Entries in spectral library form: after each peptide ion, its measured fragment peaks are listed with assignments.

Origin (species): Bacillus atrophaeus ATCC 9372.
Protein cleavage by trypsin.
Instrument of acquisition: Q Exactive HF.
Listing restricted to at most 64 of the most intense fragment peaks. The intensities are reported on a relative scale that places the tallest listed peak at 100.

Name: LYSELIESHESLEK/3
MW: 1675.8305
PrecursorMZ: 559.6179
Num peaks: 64
120.081 12
129.102 25 y1-18
130.086 9 y1-17
136.064 6
136.076 100 Imm-Y
142.123 6
147.112 17 y1
175.119 6
187.144 22
189.087 15 int(SE-28)
197.129 4
199.181 13 int(LI-28)
201.123 5 int(SL)
215.139 11
217.082 38 int(SE)
217.136 6
227.176 5 int(LI)
249.160 66 a2
251.103 5 int(YS)
252.109 10
258.145 11 y2-18
276.155 8 y2
277.154 11 b2
330.166 29 int(SEL)
354.141 4 int(ESH)
362.134 8 int(YSE-18)
380.145 5 int(YSE)
397.694 6
423.219 6
447.227 8
454.234 5
470.722 6 y8-18^2
476.267 10 y4
481.260 13
489.771 18
503.766 7
536.267 7 y9^2
537.799 5
546.316 9
592.811 13 y10^2
596.270 4
605.313 5 y5
676.298 12
683.296 9
689.400 6
700.847 16 y12^2
732.837 5
742.374 11 y6
768.372 5
783.359 4
783.863 5
794.371 7
812.351 6
829.397 20 y7
830.419 8 b7-18
872.496 7
893.441 6
925.422 6
940.433 4 y8-18
958.447 47 y8
1006.522 10
1071.536 25 y9
1184.611 11 y10
1254.565 4
P(correct): 99%

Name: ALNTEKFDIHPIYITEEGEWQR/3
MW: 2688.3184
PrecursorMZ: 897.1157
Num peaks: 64
185.129 10 b2
185.165 29
211.143 27 int(PI)
213.159 30
251.149 18 int(IH)
298.137 10
299.170 10 b3
374.207 34 int(PIY)
489.252 16 y3
511.253 10 b5-18
529.262 9 b5
561.280 25
585.300 45 b10^2
598.311 9
641.341 12
675.317 33 y5
676.374 34
690.367 21 b12^2
731.386 9
760.869 26 y12^2
771.893 16 b13^2
772.393 17 b13^2 13C
775.911 57
804.354 29 y6
820.400 16 y13-18^2
830.402 14
861.742 12
869.441 10
871.436 10
886.440 13
919.450 60 b8
926.453 15
933.408 28 y7
964.509 14
985.480 13
1017.471 14
1026.503 15
1032.533 44 b9
1034.445 88 y8
1065.539 18
1067.990 10
1081.027 9 y17^2
1081.527 23 y17^2 13C
1082.513 9
1139.597 11
1140.585 12
1141.587 18
1147.531 56 y9
1151.555 9
1169.595 77 b10
1196.587 11
1253.631 15
1254.592 11
1283.608 12
1292.093 17
1292.613 38 y10-18
1293.592 19 y10-17
1310.600 98 y10
1312.583 24
1373.636 11
1423.673 14 y11
1424.667 17 y11 13C
1520.738 100 y12
1523.717 11
P(correct): 99%